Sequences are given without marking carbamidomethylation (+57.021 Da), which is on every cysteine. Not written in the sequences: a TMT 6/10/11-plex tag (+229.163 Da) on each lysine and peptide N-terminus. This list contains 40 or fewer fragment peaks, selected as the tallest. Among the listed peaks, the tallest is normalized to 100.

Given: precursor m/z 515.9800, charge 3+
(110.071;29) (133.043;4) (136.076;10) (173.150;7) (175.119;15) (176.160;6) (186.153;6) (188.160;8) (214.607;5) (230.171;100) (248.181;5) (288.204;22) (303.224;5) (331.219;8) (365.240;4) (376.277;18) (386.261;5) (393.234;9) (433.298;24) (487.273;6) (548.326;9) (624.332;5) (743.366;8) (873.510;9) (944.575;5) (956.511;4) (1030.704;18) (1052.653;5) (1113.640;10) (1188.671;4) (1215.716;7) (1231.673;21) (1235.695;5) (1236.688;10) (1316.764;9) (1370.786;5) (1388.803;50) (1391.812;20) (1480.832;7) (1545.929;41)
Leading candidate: TYFKDGK
ID confidence: near certain
PTMs: only the fixed ones
Molecular formula: C64[13C]12H119N12[15N]3O18
Calculated monoisotopic mass: 1544.9171 Da
Precursor mass error: +0.7 ppm
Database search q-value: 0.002
Protein match: Programmed cell death protein 10 (PDCD10, Q9BUL8)
Residues: 180-186
Species: Homo sapiens
Measured neutral mass: 1544.918 Da
Order not shown by the fragments: F3-K4
Fragment matches: 136.076 is immonium Y, 230.171 is cleaved tag, 303.224 is a1, 331.219 is b1, 376.277 is y1, 433.298 is y2, 548.326 is y3, 1052.653 is y5, 1113.640 is b5, 1215.716 is y6, 1545.929 is parent

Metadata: The sample was obtained from Homo sapiens. Proteolytic enzyme: trypsin. MS/MS acquired on Q Exactive HF-X. Fragment m/z values are singly charged equivalents where a charge could be assigned, and as recorded otherwise.